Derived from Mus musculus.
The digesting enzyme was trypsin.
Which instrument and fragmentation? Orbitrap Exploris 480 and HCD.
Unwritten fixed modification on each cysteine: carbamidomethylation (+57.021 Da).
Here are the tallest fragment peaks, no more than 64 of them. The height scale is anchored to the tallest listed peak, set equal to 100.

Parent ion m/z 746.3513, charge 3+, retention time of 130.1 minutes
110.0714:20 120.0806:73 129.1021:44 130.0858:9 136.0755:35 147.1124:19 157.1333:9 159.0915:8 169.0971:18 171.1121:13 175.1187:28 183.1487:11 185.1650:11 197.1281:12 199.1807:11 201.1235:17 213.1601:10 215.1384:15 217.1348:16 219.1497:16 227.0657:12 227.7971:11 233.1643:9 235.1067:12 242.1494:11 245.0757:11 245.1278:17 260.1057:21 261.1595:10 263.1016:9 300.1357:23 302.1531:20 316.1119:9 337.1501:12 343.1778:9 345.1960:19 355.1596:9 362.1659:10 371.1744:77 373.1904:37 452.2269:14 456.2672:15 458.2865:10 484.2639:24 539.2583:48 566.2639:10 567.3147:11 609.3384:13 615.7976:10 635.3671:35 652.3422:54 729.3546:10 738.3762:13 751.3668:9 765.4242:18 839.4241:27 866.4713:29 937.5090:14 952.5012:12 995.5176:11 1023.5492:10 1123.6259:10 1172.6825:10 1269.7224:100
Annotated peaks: {"y1 +R": 175.12, "y3 +YN": 452.23, "y4 +S": 539.26, "y5 +L": 652.34, "y6 +L": 765.42, "y7 +T": 866.47, "y8 +A": 937.51, "b3 +VFD": 362.17, "b6 +FEL": 751.37, "a2": 219.15, "imm F": 120.08, "imm Y": 136.08}
Suggested sequence: VFDFELSSEDMATLLSYNR (0.99)
Mods: none; Elemental formula: C99H149N23O34S; Mass error: -1.7 ppm; Bond coverage: 9 of 18; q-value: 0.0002; Protein: aldose reductase (Akr1b1, Q5U415); Location: 276-294; Measured neutral mass: 2236.032 Da